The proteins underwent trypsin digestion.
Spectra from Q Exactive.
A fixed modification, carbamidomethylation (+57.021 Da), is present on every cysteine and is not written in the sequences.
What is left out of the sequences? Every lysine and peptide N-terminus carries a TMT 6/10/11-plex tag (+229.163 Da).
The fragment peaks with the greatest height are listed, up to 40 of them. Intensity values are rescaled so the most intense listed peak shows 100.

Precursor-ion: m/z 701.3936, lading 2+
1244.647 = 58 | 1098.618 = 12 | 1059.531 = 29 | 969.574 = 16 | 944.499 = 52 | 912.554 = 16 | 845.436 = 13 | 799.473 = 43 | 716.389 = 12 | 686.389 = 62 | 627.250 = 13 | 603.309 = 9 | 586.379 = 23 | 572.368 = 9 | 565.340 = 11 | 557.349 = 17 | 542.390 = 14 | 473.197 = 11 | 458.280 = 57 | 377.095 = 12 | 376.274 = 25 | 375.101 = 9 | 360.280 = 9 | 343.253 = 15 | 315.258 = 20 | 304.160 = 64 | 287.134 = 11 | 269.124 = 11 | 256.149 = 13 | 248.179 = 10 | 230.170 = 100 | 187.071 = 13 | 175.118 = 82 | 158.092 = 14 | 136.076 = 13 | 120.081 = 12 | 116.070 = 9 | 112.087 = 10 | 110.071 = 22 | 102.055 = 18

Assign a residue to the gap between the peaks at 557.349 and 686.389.
The spacing comes out at 129.040. That corresponds to glutamate (E), residue mass 129.043.

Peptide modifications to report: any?
No, none to report.

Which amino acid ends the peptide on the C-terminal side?
R, arginine.

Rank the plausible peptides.
IDVEIIGEER
Reliability: 99%

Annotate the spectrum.
102.055: immonium E | 112.087: immonium R-NH3 | 158.092: y1-NH3 | 175.118: y1 | 187.071: internal GE | 230.170: cleaved tag | 287.134: y2-NH3 | 304.160: y2 | 315.258: a1 | 343.253: b1 | 458.280: b2 | 473.197: y4-NH3 | 557.349: b3 | 603.309: y5 | 686.389: b4 | 716.389: y6 | 799.473: b5 | 845.436: y7 | 912.554: b6 | 944.499: y8 | 969.574: b7 | 1059.531: y9 | 1098.618: b8

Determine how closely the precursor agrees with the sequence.
Computed m/z 701.3930, giving +0.9 ppm error.

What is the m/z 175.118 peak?
The peak at m/z 175.118 comes from y1, that is, the last residue (R), charge 1+.

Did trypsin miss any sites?
No site was missed.